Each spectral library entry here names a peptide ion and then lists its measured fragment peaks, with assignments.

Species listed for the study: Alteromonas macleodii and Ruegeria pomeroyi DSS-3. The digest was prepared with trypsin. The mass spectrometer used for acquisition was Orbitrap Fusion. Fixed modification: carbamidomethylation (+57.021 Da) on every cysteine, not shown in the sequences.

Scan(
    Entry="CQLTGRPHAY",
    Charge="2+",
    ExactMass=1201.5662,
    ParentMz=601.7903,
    mass_to_charge=np.array([493.2610, 914.4838, 289.0963, 801.3987, 178.0645, 700.3513, 444.7342, 492.7591, 475.7393, 187.1439, 272.0699, 889.4611, 175.1189, 461.7361, 888.4631, 487.2320, 593.2798, 716.3482, 198.0871, 181.0607, 985.5195, 791.4044, 235.1188, 1025.5166, 538.7683, 215.1390, 402.1817, 444.2369, 161.0376, 584.2746, 253.1171, 315.1770, 467.2245, 582.2432, 289.0656, 436.2281, 182.0815, 466.7280, 398.7162, 448.2428, 271.0859, 155.0816, 370.7173, 201.0873, 160.0536, 172.2054]),
    i=np.array([100.0, 70.1, 67.8, 65.8, 64.2, 30.2, 28.3, 24.1, 23.3, 18.3, 18.3, 18.0, 17.0, 16.3, 16.1, 13.8, 13.4, 13.1, 13.1, 13.0, 7.1, 6.8, 6.5, 6.4, 6.3, 6.2, 6.1, 6.1, 5.7, 5.6, 5.5, 5.2, 4.8, 4.7, 4.6, 4.5, 4.5, 4.1, 4.0, 4.0, 3.5, 3.5, 3.5, 3.1, 3.0, 2.8]),
    annotation=["", "y8", "b2", "y7", "", "y6", "", "", "b8^2+", "internal-LT-CO", "b2-NH3", "", "", "", "", "y4", "precursor-NH3^2+", "b6", "", "", "", "", "internal-PH", "y9-NH3", "", "internal-LT", "b3", "", "", "", "y2", "internal-TGR", "b8-NH3^2+", "", "", "", "y1", "b8-H2O^2+", "", "internal-GRPH", "b2-H2O", "", "", "", "", ""]
)
Confidence: high, 99%